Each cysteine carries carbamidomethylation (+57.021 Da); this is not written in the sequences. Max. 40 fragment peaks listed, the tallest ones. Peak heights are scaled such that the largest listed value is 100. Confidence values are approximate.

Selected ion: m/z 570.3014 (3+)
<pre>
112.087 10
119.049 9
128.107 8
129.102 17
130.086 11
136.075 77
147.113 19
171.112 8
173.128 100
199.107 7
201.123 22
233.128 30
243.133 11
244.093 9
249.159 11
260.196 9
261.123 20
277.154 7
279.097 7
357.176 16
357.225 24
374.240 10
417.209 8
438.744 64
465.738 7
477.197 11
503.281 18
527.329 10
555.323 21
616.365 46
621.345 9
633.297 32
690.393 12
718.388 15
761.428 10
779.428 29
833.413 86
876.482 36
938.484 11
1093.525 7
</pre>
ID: SIRPTYDPYLENLK
Confidence in the match: 99%
Modified residues: none; Molecular formula: C78H121N19O24; Calculated monoisotopic mass: 1707.8832 Da; Precursor error: -0.5 ppm; Intensity explained: 91%; Termini: one end was not made by the enzyme
Annotated peaks:
- imm R-NH3, 112.087
- y1-H2O, 129.102
- y1-NH3, 130.086
- imm Y, 136.075
- y1, 147.113
- int(PT-CO), 171.112
- a2, 173.128
- int(PT), 199.107
- b2, 201.123
- int(PY-CO), 233.128
- int(LE), 243.133
- int(EN), 244.093
- int(YL-CO), 249.159
- y2, 260.196
- int(PY), 261.123
- int(YL), 277.154
- int(YD), 279.097
- int(LEN), 357.176
- b3, 357.225
- y3, 374.240
- b7++, 417.209
- y7++, 438.744
- b8++, 465.738
- int(PTYD), 477.197
- y4, 503.281
- a5, 527.329
- b5, 555.323
- y5, 616.365
- a6, 690.393
- b6, 718.388
- y6, 779.428
- b7, 833.413
- y7, 876.482
- b9, 1093.525

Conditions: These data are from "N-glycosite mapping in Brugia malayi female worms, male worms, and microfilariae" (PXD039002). This one is from Brugia malayi. Sample details: material: whole worms; time: adult female; treatment: PNGase F deglycosylation in 18O water; extract: total tryptic peptides (no enrichment). Proteolytic enzyme: trypsin. Which instrument and fragmentation? Q Exactive and HCD.